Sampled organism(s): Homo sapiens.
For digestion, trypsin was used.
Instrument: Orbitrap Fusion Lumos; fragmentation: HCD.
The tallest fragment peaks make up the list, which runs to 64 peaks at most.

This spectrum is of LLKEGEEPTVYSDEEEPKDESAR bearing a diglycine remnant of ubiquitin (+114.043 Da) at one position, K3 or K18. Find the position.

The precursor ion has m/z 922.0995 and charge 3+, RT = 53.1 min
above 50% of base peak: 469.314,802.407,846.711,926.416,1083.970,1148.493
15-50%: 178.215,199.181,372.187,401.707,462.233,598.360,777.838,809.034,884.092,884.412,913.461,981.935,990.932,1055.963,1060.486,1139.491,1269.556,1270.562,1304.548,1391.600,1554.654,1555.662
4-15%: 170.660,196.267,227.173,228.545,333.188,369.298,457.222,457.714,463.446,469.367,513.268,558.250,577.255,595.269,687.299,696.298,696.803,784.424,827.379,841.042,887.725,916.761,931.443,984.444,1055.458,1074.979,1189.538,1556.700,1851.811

Site assignment: K3 (LLK(gg)EGEEPTVYSDEEEPKDESAR). Judged by y16 2+ at 926.416, y19 2+ at 1083.970 and y20 2+ at 1148.493, the fit is to K3 and not to K18.

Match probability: 99%
Marked peaks: y3 at 333.19, y4 at 462.23, y5 at 577.26, y7 at 802.41, y7 2+ at 401.71, y8 at 931.44, y9 at 1060.49, y10 at 1189.54, y10 2+ at 595.27, y11 at 1304.55, y12 at 1391.60, y12 2+ at 696.30, y13 at 1554.65, y13 2+ at 777.84, y14 2+ at 827.38, y16 at 1851.81, y16 2+ at 926.42, y17 2+ at 990.93, y18 2+ at 1055.46, y19 2+ at 1083.97, y20 2+ at 1148.49, y21 2+ at 1269.56, y21 3+ at 846.71, b2 at 227.17, b3 at 469.31, b4 at 598.36, b6 at 784.42, b7 at 913.46, b16 2+ at 981.94, y8-H2O 2+ at 457.22, y8-NH3 2+ at 457.71, y12-H2O 2+ at 687.30, y19-H2O 2+ at 1074.98, y20-H2O 2+ at 1139.49, a2 at 199.18, K(gg)E internal at 372.19, K(gg)EGE internal at 558.25, y12 2+ isotope at 696.80, y18 2+ isotope at 1055.96, y13 isotope at 1555.66